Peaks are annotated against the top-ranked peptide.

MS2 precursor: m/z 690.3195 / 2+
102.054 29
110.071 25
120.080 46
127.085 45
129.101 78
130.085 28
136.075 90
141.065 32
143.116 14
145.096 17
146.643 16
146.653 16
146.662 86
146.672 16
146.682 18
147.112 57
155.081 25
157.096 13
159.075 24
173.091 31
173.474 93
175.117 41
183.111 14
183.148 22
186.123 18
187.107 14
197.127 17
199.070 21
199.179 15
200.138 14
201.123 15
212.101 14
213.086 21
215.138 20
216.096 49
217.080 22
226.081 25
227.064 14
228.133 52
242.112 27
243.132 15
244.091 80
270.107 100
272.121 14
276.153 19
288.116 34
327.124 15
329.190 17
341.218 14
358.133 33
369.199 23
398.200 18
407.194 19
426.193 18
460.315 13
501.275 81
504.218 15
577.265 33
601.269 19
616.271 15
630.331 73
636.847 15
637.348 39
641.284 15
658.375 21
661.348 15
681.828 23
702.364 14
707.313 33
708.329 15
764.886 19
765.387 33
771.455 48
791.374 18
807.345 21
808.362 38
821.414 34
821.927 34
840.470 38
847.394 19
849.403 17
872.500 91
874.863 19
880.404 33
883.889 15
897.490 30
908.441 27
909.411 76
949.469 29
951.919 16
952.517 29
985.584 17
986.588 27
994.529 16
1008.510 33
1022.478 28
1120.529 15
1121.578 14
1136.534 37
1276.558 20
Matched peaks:
147.112 y1
276.153 y2
407.194 y3
707.313 y5
808.362 y6
909.411 y7
1022.478 y8
1136.534 y9
244.091 b2
358.133 b3
129.101 y1-H2O
130.085 y1-NH3
226.081 b2-H2O
227.064 b2-NH3
216.096 a2
102.054 Imm-E
Proposed peptide: NENLTTWNMEK (confidence 99%)
Mods: none
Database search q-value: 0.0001
Organism: Labeo rohita

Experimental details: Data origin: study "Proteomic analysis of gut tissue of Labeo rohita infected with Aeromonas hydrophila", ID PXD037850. Organism(s): Labeo rohita. Proteins were cut into peptides with trypsin. MS instrument: Orbitrap Fusion | fragmentation: HCD.